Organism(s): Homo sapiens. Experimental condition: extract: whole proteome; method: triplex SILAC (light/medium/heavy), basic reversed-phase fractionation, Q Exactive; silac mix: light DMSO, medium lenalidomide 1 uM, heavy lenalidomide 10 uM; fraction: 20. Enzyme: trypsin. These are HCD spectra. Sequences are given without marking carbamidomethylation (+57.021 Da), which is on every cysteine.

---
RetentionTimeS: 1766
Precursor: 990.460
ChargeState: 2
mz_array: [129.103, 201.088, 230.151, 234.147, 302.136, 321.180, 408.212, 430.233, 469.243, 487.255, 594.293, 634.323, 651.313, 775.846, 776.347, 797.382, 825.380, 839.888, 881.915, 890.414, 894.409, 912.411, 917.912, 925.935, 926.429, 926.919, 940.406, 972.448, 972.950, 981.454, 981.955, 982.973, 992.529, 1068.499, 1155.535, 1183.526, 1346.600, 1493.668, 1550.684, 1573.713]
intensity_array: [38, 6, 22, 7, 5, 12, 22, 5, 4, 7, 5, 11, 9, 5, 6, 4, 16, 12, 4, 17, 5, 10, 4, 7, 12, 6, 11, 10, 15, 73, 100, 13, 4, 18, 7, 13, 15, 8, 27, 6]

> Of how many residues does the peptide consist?
18 amino acid residues.

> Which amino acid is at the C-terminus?
Lysine (K)

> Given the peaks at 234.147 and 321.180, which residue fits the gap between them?
The match is serine (S): gap 87.033, residue mass 87.032.

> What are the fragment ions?
234.147 y2; 321.180 y3; 408.212 y4; 594.293 y5; 651.313 y6; 825.380 y8; 940.406 y9; 1068.499 y10; 1183.526 y11; 1346.600 y12; 1493.668 y13; 1550.684 y14; 775.846 y14^2+; 839.888 y15^2+; 890.414 y16^2+; 925.935 y17^2+; 201.088 b2; 302.136 b3; 430.233 b4; 487.255 b5; 634.323 b6; 797.382 b7; 912.411 b8; 1155.535 b10; 129.103 y1-H2O; 881.915 y16-NH3^2+; 469.243 b5-H2O; 894.409 b8-H2O; 981.454 prec-H2O^2+; 981.955 prec-NH3^2+; 230.151 int. TK; 776.347 y14^2+ M+1; 926.429 y17^2+ M+1

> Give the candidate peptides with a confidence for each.
EATKGFYDKDSSGWSSSK (99%)

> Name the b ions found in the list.
b2, b3, b4, b5, b6, b7, b8 and b10.

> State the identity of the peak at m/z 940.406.
The peak at m/z 940.406 is assigned to y9, which represents the last 9 residues (DSSGWSSSK), charge 1+.

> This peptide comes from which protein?
ATP-dependent RNA helicase DDX3X (DDX3X, O00571), residues 47 to 64.